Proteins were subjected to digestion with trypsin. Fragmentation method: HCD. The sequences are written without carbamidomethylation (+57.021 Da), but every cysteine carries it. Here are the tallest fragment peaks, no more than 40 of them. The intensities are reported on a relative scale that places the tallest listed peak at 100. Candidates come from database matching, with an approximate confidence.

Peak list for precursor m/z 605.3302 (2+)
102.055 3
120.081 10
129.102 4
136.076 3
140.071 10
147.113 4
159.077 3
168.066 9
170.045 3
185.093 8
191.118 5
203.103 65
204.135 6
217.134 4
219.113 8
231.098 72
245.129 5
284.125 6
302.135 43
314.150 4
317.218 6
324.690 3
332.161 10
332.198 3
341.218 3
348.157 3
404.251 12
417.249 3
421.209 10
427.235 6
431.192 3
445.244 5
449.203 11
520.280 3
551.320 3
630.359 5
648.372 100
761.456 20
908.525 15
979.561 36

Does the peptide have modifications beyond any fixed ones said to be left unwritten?
No, there is none to report.

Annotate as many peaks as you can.
ion	m/z
y1 +K	147.113
y2 +G	204.135
y3 +L	317.218
y4 +S	404.251
y5 +F	551.320
y6 +P	648.372
y6²⁺	324.690
y7 +I	761.456
y8 +F	908.525
y9 +A	979.561
b2 +TE	231.098
b3 +A	302.135
b4 +F	449.203
y1-H2O	129.102
y6-H2O	630.359
b3-H2O	284.125
b4-H2O	431.192
a2	203.103
a4	421.209
internal AF-CO	191.118
internal PF-CO	217.134
internal AF	219.113
internal PF	245.129
internal PFS-H2O	314.150
internal PFS	332.161
internal AFI	332.198
internal EAF	348.157
internal IPFS	445.244
immonium E	102.055
immonium F	120.081

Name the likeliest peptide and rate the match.
TEAFIPFSLGK, confident

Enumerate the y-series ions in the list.
y1, y2, y3, y4, y5, y6, y7, y8 and y9.

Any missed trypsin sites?
There are none.

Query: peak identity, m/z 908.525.
Peak m/z 908.525 -> y8: the last 8 residues (FIPFSLGK), charge 1+.

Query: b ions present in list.
b2, b3 and b4.